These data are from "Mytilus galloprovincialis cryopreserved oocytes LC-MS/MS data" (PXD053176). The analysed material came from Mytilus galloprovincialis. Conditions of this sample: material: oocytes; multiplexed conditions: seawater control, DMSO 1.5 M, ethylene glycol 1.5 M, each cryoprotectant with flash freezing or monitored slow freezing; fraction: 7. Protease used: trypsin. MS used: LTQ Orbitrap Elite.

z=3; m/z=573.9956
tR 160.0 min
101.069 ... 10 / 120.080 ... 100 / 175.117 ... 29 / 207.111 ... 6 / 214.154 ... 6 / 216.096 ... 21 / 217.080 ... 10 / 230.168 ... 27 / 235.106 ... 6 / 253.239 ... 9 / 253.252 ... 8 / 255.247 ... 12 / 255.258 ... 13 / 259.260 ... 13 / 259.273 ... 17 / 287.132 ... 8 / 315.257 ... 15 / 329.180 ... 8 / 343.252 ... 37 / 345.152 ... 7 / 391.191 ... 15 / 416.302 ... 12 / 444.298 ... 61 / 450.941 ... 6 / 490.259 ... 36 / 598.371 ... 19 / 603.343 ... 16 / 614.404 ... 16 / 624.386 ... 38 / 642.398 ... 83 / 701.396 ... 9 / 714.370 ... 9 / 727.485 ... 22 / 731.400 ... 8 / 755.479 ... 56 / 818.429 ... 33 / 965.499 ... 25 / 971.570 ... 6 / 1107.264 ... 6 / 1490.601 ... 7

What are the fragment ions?
  175.117 y(1)
  391.191 y(3)
  490.259 y(4)
  603.343 y(5)
  731.400 y(6)
  818.429 y(7)
  965.499 y(8)
  343.252 b(1)
  444.298 b(2)
  642.398 b(4)
  755.479 b(5)
  287.132 y(2)-NH3
  714.370 y(6)-NH3
  624.386 b(4)-H2O
  971.570 b(7)-H2O
  315.257 a(1)
  416.302 a(2)
  614.404 a(4)
  727.485 a(5)
  207.111 int FS-CO
  216.096 int SQ
  217.080 int SE
  235.106 int FS
  329.180 int SQI
  101.069 imm. Q
  120.080 imm. F
  230.168 cleaved tag

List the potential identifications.
[+229.1629]-LTPTIFSQIVSER, probability 99%

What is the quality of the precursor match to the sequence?
Calc. m/z 573.9996, error -7.0 ppm.

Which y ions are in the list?
y1, y3, y4, y5, y6, y7 and y8.

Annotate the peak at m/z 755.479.
m/z 755.479 = b(5); the first 5 residues (LTPTI), charge 1+.